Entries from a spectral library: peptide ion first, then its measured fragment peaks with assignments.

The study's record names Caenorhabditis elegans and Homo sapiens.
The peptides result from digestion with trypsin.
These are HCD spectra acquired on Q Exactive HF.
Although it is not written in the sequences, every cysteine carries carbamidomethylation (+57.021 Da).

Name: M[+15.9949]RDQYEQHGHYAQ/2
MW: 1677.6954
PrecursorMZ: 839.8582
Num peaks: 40
147.077 311 y1
167.093 195
195.088 299
273.134 154
301.129 275
355.173 133 b3-CH4SO
358.151 306 internal GHY
419.170 137 b3
429.188 149 internal GHYA
518.236 269 y4
549.242 184
552.731 159 b8++
575.258 293 y5
581.242 304 b9++
603.774 827
617.771 768
635.773 962
649.770 761 b10++
685.305 530
699.303 457
712.316 218 y6
717.306 506
731.303 432 b11++
734.823 411
766.822 290 b12++
775.340 214 b6-CH4SO
794.346 285
798.853 188
799.346 228
807.857 999 prec-CH4SO++
822.420 303
823.380 447
831.345 174 prec-NH3++
903.395 220 b7-CH4SO
967.393 192 b7
1012.459 163
1040.455 328 b8-CH4SO
1097.475 348 b9-CH4SO
1104.451 204 b8
1161.474 244 b9
Match confidence: 0.99

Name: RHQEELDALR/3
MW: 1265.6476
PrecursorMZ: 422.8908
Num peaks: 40
101.072 166 imm(Q)
102.056 203 imm(E)
110.072 999 imm(H)
112.076 162
112.087 100 imm(R-NH3)
120.081 264
127.087 144
129.102 744
130.087 336
136.076 116
143.118 114
147.113 572
147.587 115 b2++
158.092 187 y1-NH3
175.119 546 y1
181.110 148
183.113 112
187.108 192
199.181 102
200.140 155
209.104 237
211.617 142 b3++
228.134 263
244.130 99
258.145 104
262.141 133
294.168 173 b2
337.187 106
340.660 105 b5++
359.240 204 y3
391.200 154
418.206 160
436.215 166
474.269 240 y4
504.243 113
527.258 151
587.355 114 y5
635.362 149
706.391 208
716.394 110 y6
Match confidence: 0.99

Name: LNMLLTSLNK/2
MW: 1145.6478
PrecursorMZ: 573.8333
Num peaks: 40
84.081 99 imm(K-NH3)
86.097 999 imm(L/I)
104.053 66 imm(M)
110.072 91
120.081 210
129.102 200 y1-H2O
130.086 77 y1-NH3
136.076 82
147.113 133 y1
173.129 74 internal SL-CO
175.119 84
183.113 172 internal SL-H2O
199.180 53
200.139 79 a2
201.124 181 internal SL
211.108 154 b2-NH3
217.137 75 internal ML-CO
228.134 696 b2
234.146 54
242.150 146
243.135 53
244.130 66 y2-NH3
245.132 66 internal ML
246.091 54 internal NM
261.156 216 y2
266.151 157
284.160 76
286.139 67
314.153 64
342.148 127 b3-NH3
359.175 201 b3
374.240 76 y3
427.242 62
461.273 120 y4
562.321 197 y5
675.405 243 y6
687.411 113
788.493 158 y7
919.527 116 y8
1033.576 54 y9
Match confidence: 0.99